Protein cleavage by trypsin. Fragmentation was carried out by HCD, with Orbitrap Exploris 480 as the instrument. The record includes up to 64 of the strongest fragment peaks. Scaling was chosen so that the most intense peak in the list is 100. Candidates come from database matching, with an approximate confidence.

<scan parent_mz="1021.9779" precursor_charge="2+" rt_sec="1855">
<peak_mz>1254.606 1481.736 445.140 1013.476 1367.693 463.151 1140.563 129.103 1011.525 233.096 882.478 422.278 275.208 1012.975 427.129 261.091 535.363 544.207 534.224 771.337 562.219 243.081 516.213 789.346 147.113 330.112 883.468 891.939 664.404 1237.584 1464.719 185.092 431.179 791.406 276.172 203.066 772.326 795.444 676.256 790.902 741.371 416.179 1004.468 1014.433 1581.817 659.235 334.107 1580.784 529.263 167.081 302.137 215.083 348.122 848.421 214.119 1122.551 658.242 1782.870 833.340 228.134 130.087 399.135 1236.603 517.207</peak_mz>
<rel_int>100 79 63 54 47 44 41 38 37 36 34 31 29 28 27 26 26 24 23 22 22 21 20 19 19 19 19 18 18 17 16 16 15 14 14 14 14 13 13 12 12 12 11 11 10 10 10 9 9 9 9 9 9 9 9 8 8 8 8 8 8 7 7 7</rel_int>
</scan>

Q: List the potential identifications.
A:
1. EMSDVNLNEESMELFKK, near certain, 99%

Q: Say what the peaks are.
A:
  129.103 y1-H2O
  130.087 y1-NH3
  147.113 y1
  203.066 internal-SD
  214.119 internal-VN
  228.134 internal-NL
  233.096 a2
  243.081 b2-H2O
  261.091 b2
  275.208 y2
  276.172 internal-FK
  302.137 internal-SDV
  330.112 b3-H2O
  334.107 internal-MSD
  348.122 b3
  416.179 internal-SDVN
  422.278 y3
  445.140 b4-H2O
  463.151 b4
  534.224 a5
  535.363 y4
  544.207 b5-H2O
  562.219 b5
  659.235 b6-NH3
  664.404 y5
  676.256 b6
  741.371 y12^2+
  771.337 b7-H2O
  772.326 b7-NH3
  789.346 b7
  790.902 y13^2+
  791.406 y13^2+ isotope
  795.444 y6
  848.421 y14^2+
  882.478 y7
  891.939 y15^2+
  1011.525 y8
  1012.975 parent-H2O^2+
  1013.476 parent-H2O^2+ isotope
  1122.551 y9-H2O
  1140.563 y9
  1236.603 y10-H2O
  1237.584 y10-NH3
  1254.606 y10
  1367.693 y11
  1464.719 y12-NH3
  1481.736 y12
  1782.870 y15

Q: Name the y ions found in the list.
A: y1, y2, y3, y4, y5, y6, y7, y8, y9, y10, y11, y12, y13, y14 and y15.

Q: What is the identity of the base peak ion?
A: The annotation at m/z 1254.606 is y10, which stands for the last 10 residues (NEESMELFKK), charge 1+.